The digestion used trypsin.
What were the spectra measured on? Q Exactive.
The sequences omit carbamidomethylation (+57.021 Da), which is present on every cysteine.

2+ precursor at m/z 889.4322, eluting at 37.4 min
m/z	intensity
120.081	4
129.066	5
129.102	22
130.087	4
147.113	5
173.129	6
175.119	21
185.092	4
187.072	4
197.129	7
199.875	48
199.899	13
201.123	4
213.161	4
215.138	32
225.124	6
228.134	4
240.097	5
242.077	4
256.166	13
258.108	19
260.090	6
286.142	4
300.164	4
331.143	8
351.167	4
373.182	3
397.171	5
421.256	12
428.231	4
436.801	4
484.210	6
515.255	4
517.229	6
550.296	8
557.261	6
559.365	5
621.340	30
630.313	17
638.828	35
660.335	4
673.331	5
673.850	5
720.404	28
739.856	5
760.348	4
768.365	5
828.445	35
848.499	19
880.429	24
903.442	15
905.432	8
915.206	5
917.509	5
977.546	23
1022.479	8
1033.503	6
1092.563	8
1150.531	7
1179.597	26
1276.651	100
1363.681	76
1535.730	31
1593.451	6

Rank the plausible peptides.
EIGDSPSDEKVAEFVR
Confidence: 99%
Next best: -

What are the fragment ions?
{"175.119": "y1+ +R", "421.256": "y3+ +FV", "550.296": "y4+ +E", "621.340": "y5+ +A", "720.404": "y6+ +V", "848.499": "y7+ +K", "977.546": "y8+ +E", "1092.563": "y9+ +D", "1179.597": "y10+ +S", "1276.651": "y11+ +P", "638.828": "y11++", "1363.681": "y12+ +S", "739.856": "y13++ +D", "1535.730": "y14+ +G", "768.365": "y14++", "630.313": "y11-NH3++", "673.331": "y12-H2O++", "225.124": "b2-H2O+", "397.171": "b4-H2O+", "484.210": "b5-H2O+", "215.138": "a2+", "880.429": "prec-H2O++", "185.092": "int SP", "120.081": "immonium F"}